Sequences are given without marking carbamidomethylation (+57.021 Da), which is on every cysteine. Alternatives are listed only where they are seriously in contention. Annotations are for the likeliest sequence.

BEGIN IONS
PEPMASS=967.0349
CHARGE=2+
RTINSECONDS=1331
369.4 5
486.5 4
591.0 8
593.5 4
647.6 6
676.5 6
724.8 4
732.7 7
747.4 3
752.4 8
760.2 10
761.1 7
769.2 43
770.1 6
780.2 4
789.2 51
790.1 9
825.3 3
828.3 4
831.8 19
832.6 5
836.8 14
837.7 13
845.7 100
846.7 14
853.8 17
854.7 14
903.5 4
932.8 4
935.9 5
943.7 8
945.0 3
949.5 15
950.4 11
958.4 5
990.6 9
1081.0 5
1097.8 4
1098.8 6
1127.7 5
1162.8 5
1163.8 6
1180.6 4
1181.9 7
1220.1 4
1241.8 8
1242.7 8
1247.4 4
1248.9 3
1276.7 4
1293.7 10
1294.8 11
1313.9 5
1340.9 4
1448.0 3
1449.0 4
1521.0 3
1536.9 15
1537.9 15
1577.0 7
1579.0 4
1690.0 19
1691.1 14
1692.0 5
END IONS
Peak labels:
ion	m/z
y(4)	486.5
y(6) +HE	752.4
y(7) +T	853.8
y(8) +H	990.6
y(9) +H	1127.7
y(10) +N	1241.8
y(11) +V	1340.9
y(13) +PV	1536.9
y(13)(2+)	769.2
b(6)	593.5
b(9) +VNH	943.7
b(11) +HT	1181.9
b(13) +HE	1448.0
b(14) +E	1577.0
b(14)(2+)	789.2
b(15) +I	1690.0
b(15)(2+)	845.7
y(13)-18(2+)	760.2
b(11)-18	1163.8
a(4)	369.4
precursor-18(2+)	958.4
y(10) iso1	1242.7
b(13) iso1	1449.0
y(13) iso1	1537.9
b(15) iso1	1691.1
Best hit: LLGLPVVNHHTHEEIPK [very high, 99%]
Mods: none | Calculated monoisotopic mass: 1932.0581 Da | Error: -1.5 ppm | Matched intensity: 59% | Cleavages seen: 10 of 16 | Observed mass: 1932.055 Da | Residues the ladder does not order: L1-L4, P5-V6, H12-E13, P16-K17

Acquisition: Sample organism: Trypanosoma brucei brucei TREU927. The proteins had been digested by trypsin. Instrument of acquisition: LTQ Orbitrap Elite. Fragments were measured at unit resolution, so match them within 0.5 m/z.